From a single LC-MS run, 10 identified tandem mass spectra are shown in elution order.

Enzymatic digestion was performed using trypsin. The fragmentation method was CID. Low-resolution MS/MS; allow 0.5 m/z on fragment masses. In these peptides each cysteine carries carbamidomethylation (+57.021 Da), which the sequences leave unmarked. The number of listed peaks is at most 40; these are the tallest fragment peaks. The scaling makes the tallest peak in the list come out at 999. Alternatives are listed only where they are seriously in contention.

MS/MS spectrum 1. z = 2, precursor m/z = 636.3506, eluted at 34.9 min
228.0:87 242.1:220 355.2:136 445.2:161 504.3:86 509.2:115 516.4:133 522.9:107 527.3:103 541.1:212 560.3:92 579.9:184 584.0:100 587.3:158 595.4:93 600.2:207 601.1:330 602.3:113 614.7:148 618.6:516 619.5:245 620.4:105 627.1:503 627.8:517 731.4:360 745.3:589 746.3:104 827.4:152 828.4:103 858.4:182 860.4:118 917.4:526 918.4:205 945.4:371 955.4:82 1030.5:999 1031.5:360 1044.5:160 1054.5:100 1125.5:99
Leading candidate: IQLGEGSAAQVAK - 99%
Calculated monoisotopic mass: 1270.6881 Da; Bonds covered: 11 of 12
Peak labels: 1030.5 y11, 917.4 y10, 627.1 precursor-H2O²⁺, 731.4 y8, 1031.5 y11 iso1, 242.1 b2, 918.4 y10 iso1, 579.9 y12²⁺, 445.2 y4, 587.3 y6, 827.4 b9, 355.2 b3, 516.4 y5, 860.4 y9, 828.4 b9 iso1, 1054.5 b11, 1125.5 b12, 955.4 b10

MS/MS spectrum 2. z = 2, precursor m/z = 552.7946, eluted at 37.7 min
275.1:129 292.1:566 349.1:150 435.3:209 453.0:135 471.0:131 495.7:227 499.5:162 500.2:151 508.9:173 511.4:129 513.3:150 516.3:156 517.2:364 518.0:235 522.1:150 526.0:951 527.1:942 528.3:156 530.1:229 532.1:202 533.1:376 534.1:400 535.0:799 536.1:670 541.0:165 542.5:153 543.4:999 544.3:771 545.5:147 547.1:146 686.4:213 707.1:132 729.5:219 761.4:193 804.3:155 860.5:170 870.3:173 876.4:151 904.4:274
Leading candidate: MLVNGLAGSSR - 85%; else something else - 15%
Calculated monoisotopic mass: 1103.5757 Da; Bonds covered: 3 of 10
Peak labels: 543.4 precursor-H2O²⁺, 761.4 y8, 860.5 y9, 349.1 y3

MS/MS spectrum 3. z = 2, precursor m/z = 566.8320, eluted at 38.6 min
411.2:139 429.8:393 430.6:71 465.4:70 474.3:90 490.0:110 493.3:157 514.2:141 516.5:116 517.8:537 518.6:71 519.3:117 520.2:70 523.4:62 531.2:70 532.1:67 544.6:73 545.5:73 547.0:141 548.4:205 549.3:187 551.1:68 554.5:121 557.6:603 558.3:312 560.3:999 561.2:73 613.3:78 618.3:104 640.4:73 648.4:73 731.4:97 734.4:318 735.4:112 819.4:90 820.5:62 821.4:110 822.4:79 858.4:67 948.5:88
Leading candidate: LATLGLAGSTTK - 90%
Calculated monoisotopic mass: 1131.6499 Da; Bonds covered: 3 of 11
Peak labels: 557.6 precursor-H2O²⁺, 734.4 y8, 493.3 y5, 735.4 y8 iso1, 948.5 y10, 640.4 b7

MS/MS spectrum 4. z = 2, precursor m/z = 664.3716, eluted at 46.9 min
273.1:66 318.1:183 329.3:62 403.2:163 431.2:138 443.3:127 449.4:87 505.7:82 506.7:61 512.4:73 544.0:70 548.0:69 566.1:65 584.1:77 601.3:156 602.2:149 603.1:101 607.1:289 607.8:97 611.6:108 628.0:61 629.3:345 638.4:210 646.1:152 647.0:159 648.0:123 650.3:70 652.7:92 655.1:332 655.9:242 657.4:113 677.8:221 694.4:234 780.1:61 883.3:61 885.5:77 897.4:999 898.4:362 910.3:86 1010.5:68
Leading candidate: FGLLPTQQPAQK - 90%
Calculated monoisotopic mass: 1326.7296 Da; Bonds covered: 4 of 11
Peak labels: 897.4 y8, 898.4 y8 iso1, 629.3 b6, 655.1 precursor-H2O²⁺, 318.1 b3, 403.2 a4, 431.2 b4, 443.3 y4, 449.4 y8²⁺, 505.7 y9²⁺, 885.5 b8, 1010.5 y9, 329.3 y3-NH3

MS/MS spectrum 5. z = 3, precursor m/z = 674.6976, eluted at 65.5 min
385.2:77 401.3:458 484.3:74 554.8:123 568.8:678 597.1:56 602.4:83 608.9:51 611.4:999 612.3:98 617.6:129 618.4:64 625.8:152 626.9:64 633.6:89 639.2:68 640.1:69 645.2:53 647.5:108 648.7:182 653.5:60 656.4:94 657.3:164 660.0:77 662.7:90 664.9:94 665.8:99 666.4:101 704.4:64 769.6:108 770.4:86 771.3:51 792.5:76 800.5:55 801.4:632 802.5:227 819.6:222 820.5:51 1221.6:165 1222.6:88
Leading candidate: GAHPYVPASLDLPGYVPLR - 90%
Calculated monoisotopic mass: 2021.0734 Da; Bonds covered: 6 of 18
Peak labels: 611.4 b12²⁺, 801.4 y7, 401.3 y7²⁺, 802.5 y7 iso1, 819.6 b16²⁺, 1221.6 b12, 554.8 b11²⁺, 647.5 y5, 1222.6 b12 iso1, 602.4 b12-H2O²⁺, 660.0 b13²⁺, 385.2 y3, 484.3 y4

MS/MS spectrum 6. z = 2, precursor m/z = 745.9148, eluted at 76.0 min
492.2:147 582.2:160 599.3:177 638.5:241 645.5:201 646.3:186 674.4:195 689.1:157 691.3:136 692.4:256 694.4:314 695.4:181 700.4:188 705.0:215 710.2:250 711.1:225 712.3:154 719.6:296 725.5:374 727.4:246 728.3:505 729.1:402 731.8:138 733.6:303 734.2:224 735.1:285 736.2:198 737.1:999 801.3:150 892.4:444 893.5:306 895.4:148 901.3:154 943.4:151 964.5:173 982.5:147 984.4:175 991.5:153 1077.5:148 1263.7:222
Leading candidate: LNTGNVFAALETLK - 90%
Calculated monoisotopic mass: 1489.8140 Da; Bonds covered: 4 of 13
Peak labels: 737.1 precursor-H2O²⁺, 892.4 y8, 893.5 y8 iso1, 727.4 y7-H2O, 1263.7 y12, 674.4 y6, 599.3 b6, 984.4 b10-NH3, 582.2 b6-NH3, 991.5 y9

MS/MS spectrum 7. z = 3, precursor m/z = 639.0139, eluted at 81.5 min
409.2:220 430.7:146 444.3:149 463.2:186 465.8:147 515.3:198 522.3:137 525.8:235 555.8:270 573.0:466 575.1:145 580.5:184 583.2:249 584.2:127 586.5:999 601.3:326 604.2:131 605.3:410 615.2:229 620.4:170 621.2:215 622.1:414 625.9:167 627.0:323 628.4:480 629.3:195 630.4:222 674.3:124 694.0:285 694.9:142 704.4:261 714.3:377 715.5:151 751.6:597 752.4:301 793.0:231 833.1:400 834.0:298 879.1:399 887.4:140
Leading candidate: GTPGFSGADLANLVNVAALK - 90%
Calculated monoisotopic mass: 1914.0211 Da; Bonds covered: 5 of 19
Peak labels: 879.1 y18²⁺, 714.3 y7, 601.3 b13²⁺, 793.0 b17²⁺ or y16-H2O²⁺, 615.2 y6, 621.2 y12²⁺, 715.5 y7 iso1, 604.2 b7

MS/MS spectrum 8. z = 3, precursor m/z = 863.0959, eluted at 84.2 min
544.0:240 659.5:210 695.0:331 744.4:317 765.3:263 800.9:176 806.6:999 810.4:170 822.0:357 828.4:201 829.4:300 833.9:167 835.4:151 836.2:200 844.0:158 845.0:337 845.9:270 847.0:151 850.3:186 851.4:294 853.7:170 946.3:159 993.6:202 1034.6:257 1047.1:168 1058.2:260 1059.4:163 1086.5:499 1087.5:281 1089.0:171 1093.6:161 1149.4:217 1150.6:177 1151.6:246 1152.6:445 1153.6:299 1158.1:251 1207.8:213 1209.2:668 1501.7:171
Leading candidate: VADLEGEDFDLIALPGGMPGSTNLR - 90%
Calculated monoisotopic mass: 2586.2636 Da; Bonds covered: 10 of 24
Peak labels: 806.6 y16²⁺, 1209.2 y23²⁺, 1086.5 y11, 695.0 b13²⁺, 744.4 y7, 829.4 b8, 1087.5 y11 iso1, 1151.6 y22²⁺, 544.0 y11²⁺, 659.5 b12²⁺, 828.4 b16²⁺, 1501.7 b14, 1093.6 b22²⁺

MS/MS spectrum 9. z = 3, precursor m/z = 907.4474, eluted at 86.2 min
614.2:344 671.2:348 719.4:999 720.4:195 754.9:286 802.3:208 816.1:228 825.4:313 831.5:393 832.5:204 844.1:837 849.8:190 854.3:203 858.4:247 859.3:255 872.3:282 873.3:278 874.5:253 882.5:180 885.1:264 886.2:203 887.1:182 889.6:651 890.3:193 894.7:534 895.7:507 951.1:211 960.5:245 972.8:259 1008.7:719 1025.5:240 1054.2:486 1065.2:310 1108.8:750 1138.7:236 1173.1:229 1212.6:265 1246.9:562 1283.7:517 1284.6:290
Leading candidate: EVFESLDLTGYDLNVDLLDVHADK - 90%
Calculated monoisotopic mass: 2719.3229 Da; Bonds covered: 9 of 23
Peak labels: 844.1 y15²⁺, 1108.8 y20²⁺, 1008.7 y18²⁺, 1246.9 y22²⁺, 894.7 y16²⁺, 831.5 y22³⁺, 1065.2 y19²⁺, 1025.5 y9, 1173.1 y21²⁺, 951.1 y17²⁺, 802.3 b7-H2O

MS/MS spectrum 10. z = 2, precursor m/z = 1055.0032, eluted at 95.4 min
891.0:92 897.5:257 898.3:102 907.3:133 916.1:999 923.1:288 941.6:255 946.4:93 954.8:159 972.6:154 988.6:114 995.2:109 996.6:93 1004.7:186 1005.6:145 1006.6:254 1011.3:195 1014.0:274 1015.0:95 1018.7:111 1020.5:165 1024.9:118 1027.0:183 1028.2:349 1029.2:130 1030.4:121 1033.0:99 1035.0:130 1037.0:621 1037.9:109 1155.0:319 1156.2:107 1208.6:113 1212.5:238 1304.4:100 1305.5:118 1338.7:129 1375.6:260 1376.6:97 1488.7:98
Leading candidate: YDPSTGIYGMDFFVVLER - 90%
Calculated monoisotopic mass: 2107.9925 Da; Bonds covered: 4 of 17
Peak labels: 916.1 y16²⁺, 1375.6 y11, 897.5 b8, 1006.6 y8-H2O, 1212.5 y10, 1488.7 y12, 1376.6 y11 iso1